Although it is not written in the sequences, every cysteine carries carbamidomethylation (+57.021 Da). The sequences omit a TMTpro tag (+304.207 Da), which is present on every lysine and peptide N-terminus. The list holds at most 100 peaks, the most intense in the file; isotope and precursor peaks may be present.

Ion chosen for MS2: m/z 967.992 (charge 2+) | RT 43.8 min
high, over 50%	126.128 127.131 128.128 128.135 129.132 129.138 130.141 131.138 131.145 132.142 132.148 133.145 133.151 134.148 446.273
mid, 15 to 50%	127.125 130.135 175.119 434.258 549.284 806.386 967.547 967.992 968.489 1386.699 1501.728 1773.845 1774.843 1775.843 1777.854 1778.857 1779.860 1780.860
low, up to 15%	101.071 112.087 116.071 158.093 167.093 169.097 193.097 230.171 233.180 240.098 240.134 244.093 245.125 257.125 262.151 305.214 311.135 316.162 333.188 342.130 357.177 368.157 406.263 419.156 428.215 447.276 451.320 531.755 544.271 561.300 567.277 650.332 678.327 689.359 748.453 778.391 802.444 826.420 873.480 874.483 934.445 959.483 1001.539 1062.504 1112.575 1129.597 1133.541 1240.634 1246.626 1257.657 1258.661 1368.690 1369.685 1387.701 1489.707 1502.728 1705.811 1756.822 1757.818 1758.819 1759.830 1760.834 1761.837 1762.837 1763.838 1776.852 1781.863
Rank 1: EDEQQQALQDIASR
ID confidence: 99%
Mods: only the fixed ones
Calculated monoisotopic mass: 1933.9666 Da
Intensity explained: 79%
Bonds covered: 13 of 13
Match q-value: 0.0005
Protein: DNA ligase 3 (LIG3, P49916)
Position in protein: 390-403
Neutral mass: 1933.969 Da
Assignments: imm Q = 101.071, imm R-NH3 = 112.087, reporter ion = 126.128, reporter ion = 127.125, reporter ion = 127.131, reporter ion = 128.128, reporter ion = 128.135, reporter ion = 129.132, reporter ion = 129.138, reporter ion = 130.135, reporter ion = 130.141, reporter ion = 131.138, reporter ion = 131.145, reporter ion = 132.142, reporter ion = 132.148, reporter ion = 133.145, reporter ion = 133.151, reporter ion = 134.148, y1-NH3 = 158.093, y1 = 175.119, QD internal = 244.093, y2-NH3 = 245.125, QQ internal = 257.125, y2 = 262.151, whole tag = 305.214, y3-NH3 = 316.162, y3 = 333.188, LQD internal = 357.177, a1 = 406.263, ALQD internal = 428.215, b1 = 434.258, y4 = 446.273, y4 M+1 = 447.276, y5-NH3 = 544.271, b2 = 549.284, y5 = 561.300, a3 = 650.332, b3 = 678.327, y6 = 689.359, a4 = 778.391, y7 = 802.444, b4 = 806.386, y8 = 873.480, y8 M+1 = 874.483, b5 = 934.445, precursor-NH3 2+ = 959.483, precursor 2+ = 967.992, precursor 2+ M+1 = 968.489, y9 = 1001.539, b6 = 1062.504, y10-NH3 = 1112.575, y10 = 1129.597, b7 = 1133.541, y11-NH3 = 1240.634, b8 = 1246.626, y11 = 1257.657, y11 M+1 = 1258.661, y12-H2O = 1368.690, y12-H2O M+1 = 1369.685, y12 = 1386.699, y12 M+1 = 1387.701, b10 = 1489.707, y13 = 1501.728, y13 M+1 = 1502.728

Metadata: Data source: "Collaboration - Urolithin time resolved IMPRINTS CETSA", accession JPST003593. Sample species: Homo sapiens. Time-resolved IMPRINTS-CETSA was used to profile changes in protein thermal stability and abundance in HEK293 cells treated with urolithin. Cells from three biological replicates treated with DMSO or urolithin for 30 min, 2 h, 6 h and 12 h were heated and multiplexed with TMT16 labels, and each multiplex was fractionated before LC-MS. HEK293 cells treated, heat-challenged (IMPRINTS-CETSA), soluble proteins digested, TMT16-labelled, pooled and fractionated offline; fractions analysed by LC-MS/MS on a Q Exactive. Enzyme used for proteolysis: trypsin. The mass spectrometer used was Q Exactive, with HCD as the fragmentation method.